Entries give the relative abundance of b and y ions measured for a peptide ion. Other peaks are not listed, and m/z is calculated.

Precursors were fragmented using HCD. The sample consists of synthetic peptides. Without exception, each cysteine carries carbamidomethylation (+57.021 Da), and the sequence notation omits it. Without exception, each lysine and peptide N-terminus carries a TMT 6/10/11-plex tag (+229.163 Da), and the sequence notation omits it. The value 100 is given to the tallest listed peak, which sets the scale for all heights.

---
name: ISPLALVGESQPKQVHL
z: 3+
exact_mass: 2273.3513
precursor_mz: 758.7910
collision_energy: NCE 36
peak_list:
- {m_z: 269.161, intensity: 56.0, ann: "y2"}
- {m_z: 343.254, intensity: 19.0, ann: "b1"}
- {m_z: 368.229, intensity: 6.0, ann: "y3"}
- {m_z: 430.286, intensity: 22.0, ann: "b2"}
- {m_z: 475.803, intensity: 26.0, ann: "y6²⁺"}
- {m_z: 496.288, intensity: 2.0, ann: "y4"}
- {m_z: 527.339, intensity: 2.0, ann: "b3"}
- {m_z: 539.832, intensity: 1.0, ann: "y7²⁺"}
- {m_z: 640.423, intensity: 28.0, ann: "b4"}
- {m_z: 647.869, intensity: 2.0, ann: "y9²⁺"}
- {m_z: 676.380, intensity: 8.0, ann: "y10²⁺"}
- {m_z: 711.460, intensity: 100.0, ann: "b5"}
- {m_z: 725.914, intensity: 4.0, ann: "y11²⁺"}
- {m_z: 782.456, intensity: 3.0, ann: "y12²⁺"}
- {m_z: 817.975, intensity: 1.0, ann: "y13²⁺"}
- {m_z: 824.544, intensity: 77.0, ann: "b6"}
- {m_z: 853.546, intensity: 5.0, ann: "y5"}
- {m_z: 890.043, intensity: 11.0, ann: "b13²⁺"}
- {m_z: 923.043, intensity: 3.0, ann: "y15²⁺"}
- {m_z: 923.613, intensity: 25.0, ann: "b7"}
- {m_z: 950.598, intensity: 54.0, ann: "y6"}
- {m_z: 954.072, intensity: 30.0, ann: "b14²⁺"}
- {m_z: 966.559, intensity: 3.0, ann: "y16²⁺"}
- {m_z: 980.634, intensity: 11.0, ann: "b8"}
- {m_z: 1003.606, intensity: 23.0, ann: "b15²⁺"}
- {m_z: 1078.657, intensity: 2.0, ann: "y7"}
- {m_z: 1109.677, intensity: 11.0, ann: "b9"}
- {m_z: 1165.689, intensity: 10.0, ann: "y8"}
- {m_z: 1196.709, intensity: 8.0, ann: "b10"}
- {m_z: 1294.732, intensity: 3.0, ann: "y9"}
- {m_z: 1324.767, intensity: 7.0, ann: "b11"}
- {m_z: 1351.753, intensity: 18.0, ann: "y10"}
- {m_z: 1450.822, intensity: 5.0, ann: "y11"}
- {m_z: 1563.906, intensity: 1.0, ann: "y12"}

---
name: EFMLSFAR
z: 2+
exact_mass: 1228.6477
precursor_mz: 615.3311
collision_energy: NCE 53
peak_list:
- {m_z: 175.119, intensity: 83.0, ann: "y1"}
- {m_z: 246.156, intensity: 12.0, ann: "y2"}
- {m_z: 359.213, intensity: 100.0, ann: "b1"}
- {m_z: 393.224, intensity: 5.0, ann: "y3"}
- {m_z: 480.257, intensity: 5.0, ann: "y4"}
- {m_z: 506.281, intensity: 97.0, ann: "b2"}
- {m_z: 593.341, intensity: 3.0, ann: "y5"}
- {m_z: 637.322, intensity: 55.0, ann: "b3"}
- {m_z: 724.381, intensity: 1.0, ann: "y6"}
- {m_z: 750.406, intensity: 11.0, ann: "b4"}
- {m_z: 837.438, intensity: 3.0, ann: "b5"}
- {m_z: 871.449, intensity: 2.0, ann: "y7"}

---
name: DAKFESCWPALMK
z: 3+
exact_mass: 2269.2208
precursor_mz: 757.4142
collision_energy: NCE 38
peak_list:
- {m_z: 345.197, intensity: 79.0, ann: "b1"}
- {m_z: 376.276, intensity: 100.0, ann: "y1"}
- {m_z: 387.250, intensity: 12.0, ann: "b3²⁺"}
- {m_z: 394.749, intensity: 3.0, ann: "y5²⁺"}
- {m_z: 416.234, intensity: 10.0, ann: "b2"}
- {m_z: 460.784, intensity: 10.0, ann: "b4²⁺"}
- {m_z: 507.316, intensity: 47.0, ann: "y2"}
- {m_z: 525.305, intensity: 37.0, ann: "b5²⁺"}
- {m_z: 568.821, intensity: 20.0, ann: "b6²⁺"}
- {m_z: 620.400, intensity: 37.0, ann: "y3"}
- {m_z: 648.837, intensity: 43.0, ann: "b7²⁺"}
- {m_z: 691.437, intensity: 26.0, ann: "y4"}
- {m_z: 741.876, intensity: 15.0, ann: "b8²⁺"}
- {m_z: 773.492, intensity: 11.0, ann: "b3"}
- {m_z: 788.490, intensity: 65.0, ann: "y5"}
- {m_z: 825.921, intensity: 7.0, ann: "b10²⁺"}
- {m_z: 974.569, intensity: 5.0, ann: "y6"}
- {m_z: 1049.603, intensity: 4.0, ann: "b5"}
- {m_z: 1136.635, intensity: 4.0, ann: "b6"}
- {m_z: 1296.666, intensity: 4.0, ann: "b7"}

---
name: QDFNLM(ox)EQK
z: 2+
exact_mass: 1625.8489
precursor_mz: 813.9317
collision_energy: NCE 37
peak_list:
- {m_z: 358.229, intensity: 39.0, ann: "b1"}
- {m_z: 376.276, intensity: 40.0, ann: "y1"}
- {m_z: 473.256, intensity: 100.0, ann: "b2"}
- {m_z: 504.334, intensity: 38.0, ann: "y2"}
- {m_z: 620.324, intensity: 23.0, ann: "b3"}
- {m_z: 633.377, intensity: 26.0, ann: "y3"}
- {m_z: 734.367, intensity: 60.0, ann: "b4"}
- {m_z: 780.412, intensity: 3.0, ann: "y4"}
- {m_z: 847.451, intensity: 31.0, ann: "b5"}
- {m_z: 893.496, intensity: 1.0, ann: "y5"}
- {m_z: 994.487, intensity: 2.0, ann: "b6"}
- {m_z: 1007.539, intensity: 1.0, ann: "y6"}
- {m_z: 1123.529, intensity: 1.0, ann: "b7"}
- {m_z: 1154.608, intensity: 2.0, ann: "y7"}
- {m_z: 1269.635, intensity: 2.0, ann: "y8"}

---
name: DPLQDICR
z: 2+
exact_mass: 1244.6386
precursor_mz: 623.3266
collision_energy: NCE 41
peak_list:
- {m_z: 175.119, intensity: 26.0, ann: "y1"}
- {m_z: 335.150, intensity: 6.0, ann: "y2"}
- {m_z: 345.197, intensity: 65.0, ann: "b1"}
- {m_z: 442.250, intensity: 11.0, ann: "b2"}
- {m_z: 448.234, intensity: 43.0, ann: "y3"}
- {m_z: 555.334, intensity: 18.0, ann: "b3"}
- {m_z: 563.261, intensity: 5.0, ann: "y4"}
- {m_z: 683.393, intensity: 8.0, ann: "b4"}
- {m_z: 691.319, intensity: 5.0, ann: "y5"}
- {m_z: 798.419, intensity: 47.0, ann: "b5"}
- {m_z: 804.403, intensity: 4.0, ann: "y6"}
- {m_z: 901.456, intensity: 100.0, ann: "y7"}
- {m_z: 911.504, intensity: 3.0, ann: "b6"}
- {m_z: 1071.534, intensity: 2.0, ann: "b7"}

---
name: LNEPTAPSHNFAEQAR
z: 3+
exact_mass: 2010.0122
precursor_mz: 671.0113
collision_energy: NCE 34
peak_list:
- {m_z: 175.119, intensity: 19.0, ann: "y1"}
- {m_z: 246.156, intensity: 5.0, ann: "y2"}
- {m_z: 252.132, intensity: 4.0, ann: "y4²⁺"}
- {m_z: 343.254, intensity: 15.0, ann: "b1"}
- {m_z: 374.215, intensity: 19.0, ann: "y3"}
- {m_z: 457.297, intensity: 21.0, ann: "b2"}
- {m_z: 486.736, intensity: 39.0, ann: "y8²⁺"}
- {m_z: 503.257, intensity: 11.0, ann: "y4"}
- {m_z: 530.252, intensity: 10.0, ann: "y9²⁺"}
- {m_z: 574.294, intensity: 33.0, ann: "y5"}
- {m_z: 578.778, intensity: 46.0, ann: "y10²⁺"}
- {m_z: 586.340, intensity: 100.0, ann: "b3"}
- {m_z: 588.814, intensity: 9.0, ann: "b9²⁺"}
- {m_z: 614.297, intensity: 10.0, ann: "y11²⁺"}
- {m_z: 645.836, intensity: 17.0, ann: "b10²⁺"}
- {m_z: 683.393, intensity: 6.0, ann: "b4"}
- {m_z: 713.347, intensity: 5.0, ann: "y13²⁺"}
- {m_z: 719.370, intensity: 5.0, ann: "b11²⁺"}
- {m_z: 721.363, intensity: 46.0, ann: "y6"}
- {m_z: 754.888, intensity: 1.0, ann: "b12²⁺"}
- {m_z: 784.440, intensity: 37.0, ann: "b5"}
- {m_z: 819.410, intensity: 8.0, ann: "b13²⁺"}
- {m_z: 835.406, intensity: 64.0, ann: "y7"}
- {m_z: 855.477, intensity: 54.0, ann: "b6"}
- {m_z: 952.530, intensity: 1.0, ann: "b7"}
- {m_z: 972.465, intensity: 13.0, ann: "y8"}
- {m_z: 1039.562, intensity: 12.0, ann: "b8"}
- {m_z: 1059.497, intensity: 11.0, ann: "y9"}
- {m_z: 1156.549, intensity: 23.0, ann: "y10"}
- {m_z: 1227.587, intensity: 2.0, ann: "y11"}